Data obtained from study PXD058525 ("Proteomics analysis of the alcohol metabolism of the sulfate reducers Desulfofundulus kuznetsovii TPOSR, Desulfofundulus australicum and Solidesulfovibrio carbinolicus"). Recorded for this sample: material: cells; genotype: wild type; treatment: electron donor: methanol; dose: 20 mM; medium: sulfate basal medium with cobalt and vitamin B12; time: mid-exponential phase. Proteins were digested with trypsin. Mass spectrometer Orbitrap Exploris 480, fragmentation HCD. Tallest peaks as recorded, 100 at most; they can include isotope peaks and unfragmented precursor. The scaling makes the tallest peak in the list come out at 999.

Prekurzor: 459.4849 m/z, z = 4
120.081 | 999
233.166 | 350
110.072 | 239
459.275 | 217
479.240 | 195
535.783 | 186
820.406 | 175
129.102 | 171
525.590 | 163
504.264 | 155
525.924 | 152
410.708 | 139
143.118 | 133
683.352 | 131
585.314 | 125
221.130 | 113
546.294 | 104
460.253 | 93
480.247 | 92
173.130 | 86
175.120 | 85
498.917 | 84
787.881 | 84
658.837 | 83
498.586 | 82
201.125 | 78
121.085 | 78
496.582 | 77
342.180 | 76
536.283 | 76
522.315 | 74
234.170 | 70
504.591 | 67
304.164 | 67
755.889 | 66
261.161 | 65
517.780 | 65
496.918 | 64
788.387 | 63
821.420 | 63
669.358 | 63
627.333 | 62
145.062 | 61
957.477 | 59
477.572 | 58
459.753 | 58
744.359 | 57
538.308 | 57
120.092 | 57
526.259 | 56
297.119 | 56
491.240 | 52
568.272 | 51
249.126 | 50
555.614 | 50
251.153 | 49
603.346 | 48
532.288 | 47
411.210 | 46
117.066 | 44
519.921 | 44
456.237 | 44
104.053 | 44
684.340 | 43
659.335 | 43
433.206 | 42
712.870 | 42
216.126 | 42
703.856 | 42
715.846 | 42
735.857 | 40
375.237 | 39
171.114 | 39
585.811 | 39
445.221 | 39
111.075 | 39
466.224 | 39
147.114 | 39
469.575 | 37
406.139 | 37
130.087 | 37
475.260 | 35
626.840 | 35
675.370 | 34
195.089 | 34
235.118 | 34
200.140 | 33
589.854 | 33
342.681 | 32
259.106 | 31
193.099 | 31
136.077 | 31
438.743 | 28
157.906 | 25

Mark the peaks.
175.120 = y1+ +R, 304.164 = y2+ +E, 433.206 = y3+ +E, 546.294 = y4+ +L, 683.352 = y5+ +H, 342.180 = y5++, 820.406 = y6+ +H, 410.708 = y6++, 957.477 = y7+ +H, 479.240 = y7++, 535.783 = y8++ +L, 585.314 = y9++ +V, 658.837 = y10++ +M[Oxidation], 715.846 = y11++ +N, 477.572 = y11+++, 744.359 = y12++ +G, 496.582 = y12+++, 787.881 = y13++ +S, 525.590 = y13+++, 261.161 = b2+ +FL, 735.857 = y12-NH3++, 568.272 = b10-NH3++, 233.166 = a2+, 117.066 = internal SG-CO, 145.062 = internal SG, 173.130 = internal LS-CO, 201.125 = internal LS, 251.153 = internal LH, 259.106 = internal SGN, 406.139 = internal SGNM[Oxidation], 104.053 = M immonium, 110.072 = H immonium, 120.081 = F immonium, 111.075 = H immonium iso1, 121.085 = F immonium iso1, 234.170 = a2+ iso1, 342.681 = y5++ iso1, 411.210 = y6++ iso1, 496.918 = y12+++ iso1, 525.924 = y13+++ iso1, 526.259 = y13+++ iso2, 536.283 = y8++ iso1, 585.811 = y9++ iso1, 659.335 = y10++ iso1, 788.387 = y13++ iso1

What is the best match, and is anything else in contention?
1) FLSGNM[Oxidation]VLHHHLEER | 0.99

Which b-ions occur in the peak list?
b2.